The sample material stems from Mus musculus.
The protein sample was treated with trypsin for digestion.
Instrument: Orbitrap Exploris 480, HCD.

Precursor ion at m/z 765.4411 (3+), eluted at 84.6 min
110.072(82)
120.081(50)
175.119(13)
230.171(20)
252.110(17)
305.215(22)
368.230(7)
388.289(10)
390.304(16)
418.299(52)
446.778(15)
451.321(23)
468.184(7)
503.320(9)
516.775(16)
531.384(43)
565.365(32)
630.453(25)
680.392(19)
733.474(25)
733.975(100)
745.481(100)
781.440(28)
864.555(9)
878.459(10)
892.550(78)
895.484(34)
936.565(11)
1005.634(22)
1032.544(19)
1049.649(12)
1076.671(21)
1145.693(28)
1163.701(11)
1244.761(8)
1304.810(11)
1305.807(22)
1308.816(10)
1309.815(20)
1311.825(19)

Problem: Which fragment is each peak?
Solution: 451.32 y1+, 565.37 y2+, 680.39 y3+, 781.44 y4+, 895.48 y5+, 1032.54 y6+, 516.78 y6++, 418.30 b1+, 531.38 b2+, 630.45 b3+, 745.48 b4+, 892.55 b5+, 1005.63 b6+, 1076.67 b7+, 1163.70 b8+, 878.46 y5-NH3+, 1145.69 b8-H2O+, 1244.76 b9-H2O+, 390.30 a1+, 864.56 a5+, 252.11 internal HN, 468.18 internal HNTD, 110.07 H immonium, 120.08 F immonium, 305.22 cleaved tag

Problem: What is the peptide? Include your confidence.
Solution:
1. [+304.2071]-LIVDFLASVHNTDNK[+304.2071] - very high

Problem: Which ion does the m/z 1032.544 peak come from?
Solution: m/z 1032.544, ion y6+, the last 6 residues (HNTDNK), charge 1+.

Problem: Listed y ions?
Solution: y1, y2, y3, y4, y5 and y6.

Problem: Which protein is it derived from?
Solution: Monoacylglycerol lipase ABHD6 (Abhd6, Q8R2Y0), residues 319 to 333.

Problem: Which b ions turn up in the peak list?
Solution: b1, b2, b3, b4, b5, b6, b7 and b8.